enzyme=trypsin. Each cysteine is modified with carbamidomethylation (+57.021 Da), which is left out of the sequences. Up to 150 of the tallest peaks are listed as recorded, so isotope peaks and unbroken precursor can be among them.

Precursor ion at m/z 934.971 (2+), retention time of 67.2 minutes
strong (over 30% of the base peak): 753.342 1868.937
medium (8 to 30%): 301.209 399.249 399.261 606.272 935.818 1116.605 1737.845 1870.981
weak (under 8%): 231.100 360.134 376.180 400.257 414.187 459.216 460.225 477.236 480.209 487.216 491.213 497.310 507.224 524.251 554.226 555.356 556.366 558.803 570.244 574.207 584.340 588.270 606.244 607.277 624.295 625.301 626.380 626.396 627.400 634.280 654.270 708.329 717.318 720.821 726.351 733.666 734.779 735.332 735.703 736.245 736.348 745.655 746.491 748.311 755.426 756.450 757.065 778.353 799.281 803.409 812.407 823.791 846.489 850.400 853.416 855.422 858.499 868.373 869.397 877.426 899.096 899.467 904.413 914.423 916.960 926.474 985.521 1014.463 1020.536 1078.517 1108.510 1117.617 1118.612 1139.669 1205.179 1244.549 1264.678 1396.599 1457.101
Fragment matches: y4 399.261 | y5 555.356 | y6 626.396 | y7 755.426 | y10 1116.605 | y10^2 558.803 | b4 477.236 | b5 606.272 | b6 753.342 | b7 850.400 | b15 1737.845 | y14-NH3^2 803.409 | b4-H2O 459.216 | b5-H2O 588.270 | b6-H2O 735.332 | parent-NH3^2 926.474 | parent 1868.937 | PYTE internal 491.213 | b5 iso1 607.277 | y10 iso1 1117.617
Hits: {"VFTEEFPYTEARPAVI": "99%"}
Formula: C88H129N19O26 | Calculated monoisotopic mass: 1867.9356 Da | Matched intensity: 51% | Bond coverage: 9 of 15 | Neutral mass: 1867.927 Da | Cleavage: one end was not made by the enzyme | Residues the ladder does not order: V1-E4, Y8-T9, P13-V15